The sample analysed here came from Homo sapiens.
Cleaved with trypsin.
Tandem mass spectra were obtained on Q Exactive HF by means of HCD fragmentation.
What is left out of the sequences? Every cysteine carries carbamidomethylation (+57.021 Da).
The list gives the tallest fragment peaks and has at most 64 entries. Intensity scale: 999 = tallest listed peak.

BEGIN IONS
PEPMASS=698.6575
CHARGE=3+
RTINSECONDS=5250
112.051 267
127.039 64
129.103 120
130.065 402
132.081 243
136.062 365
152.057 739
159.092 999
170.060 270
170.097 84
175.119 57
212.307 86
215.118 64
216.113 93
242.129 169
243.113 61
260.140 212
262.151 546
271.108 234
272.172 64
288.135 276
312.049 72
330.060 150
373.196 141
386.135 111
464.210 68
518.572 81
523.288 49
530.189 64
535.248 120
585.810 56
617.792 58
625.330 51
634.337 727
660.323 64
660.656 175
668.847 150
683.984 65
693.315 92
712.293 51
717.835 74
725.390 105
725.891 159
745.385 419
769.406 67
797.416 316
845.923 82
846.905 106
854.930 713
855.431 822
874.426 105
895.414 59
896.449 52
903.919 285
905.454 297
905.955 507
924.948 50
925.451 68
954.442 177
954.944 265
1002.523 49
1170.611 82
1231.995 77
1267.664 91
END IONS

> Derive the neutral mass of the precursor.
A neutral mass of 2092.951 Da follows from (m/z − 1.00728) × 3.

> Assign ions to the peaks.
y1 175.12, y2 262.15, y4 464.21, y5 535.25, y7 745.39, y7^2+ 373.20, y8 874.43, y9 1002.52, y11 1170.61, y11^2+ 585.81, y12 1267.66, y12^2+ 634.34, y13^2+ 717.84, y17^2+ 903.92, y18^2+ 954.44, b2 288.14, y12-18^2+ 625.33, y13-98^2+ 668.85, y14-98^2+ 725.39, y16-98^2+ 797.42, y17-98^2+ 854.93, y18-98^2+ 905.45, a2 260.14, PPAKE internal 523.29, imm W 159.09, y14-98^2+ M+1 725.89, y17-98^2+ M+1 855.43, y18-98^2+ M+1 905.96, y18^2+ M+1 954.94

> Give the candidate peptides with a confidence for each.
WTDGSLS[Phospho]PPAKEPLASDSR, 99%

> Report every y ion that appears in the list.
y1, y2, y4, y5, y7, y8, y9, y11, y12, y13, y17 and y18.

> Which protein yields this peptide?
Rho guanine nucleotide exchange factor 11 (ARHGEF11, O15085), residues 1474 to 1492.